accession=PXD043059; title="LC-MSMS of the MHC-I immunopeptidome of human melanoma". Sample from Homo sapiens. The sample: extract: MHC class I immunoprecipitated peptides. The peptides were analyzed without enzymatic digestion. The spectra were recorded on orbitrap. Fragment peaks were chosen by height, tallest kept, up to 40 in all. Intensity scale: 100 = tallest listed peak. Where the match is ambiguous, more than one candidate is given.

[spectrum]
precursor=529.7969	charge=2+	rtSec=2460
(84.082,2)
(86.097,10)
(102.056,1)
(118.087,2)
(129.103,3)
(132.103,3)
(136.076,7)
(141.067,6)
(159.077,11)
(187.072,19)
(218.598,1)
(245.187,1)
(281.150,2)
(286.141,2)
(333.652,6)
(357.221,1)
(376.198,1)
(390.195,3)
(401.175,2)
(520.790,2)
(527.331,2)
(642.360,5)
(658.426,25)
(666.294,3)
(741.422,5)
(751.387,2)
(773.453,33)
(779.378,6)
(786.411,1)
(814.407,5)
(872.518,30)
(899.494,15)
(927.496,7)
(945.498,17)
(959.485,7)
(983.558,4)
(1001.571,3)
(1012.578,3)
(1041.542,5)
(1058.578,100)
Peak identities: 132.103 (y1 +I); 245.187 (y2 +L); 658.426 (y5 +KRE); 773.453 (y6 +D); 872.518 (y7 +V); 1001.571 (y8 +E); 187.072 (b2 +GE); 286.141 (b3 +V); 401.175 (b4 +D); 814.407 (b7 +KRE); 927.496 (b8 +L); 983.558 (y8-H2O); 159.077 (a2); 786.411 (a7); 899.494 (a8); 520.790 (precursor-H2O²⁺); 527.331 (int. KREL); 84.082 (Imm-K-NH3); 86.097 (Imm-L/I); 102.056 (Imm-E)
Putative IDs:
  GEVDKRELI: very high, 99%
Modified residues: none; Theoretical neutral mass: 1057.5768 Da; Error: +2.3 ppm; Cleavages seen: 6 of 8; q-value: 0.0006; Protein match: Activating signal cointegrator 1 complex subunit 3 (ASCC3, Q8N3C0); Species: Homo sapiens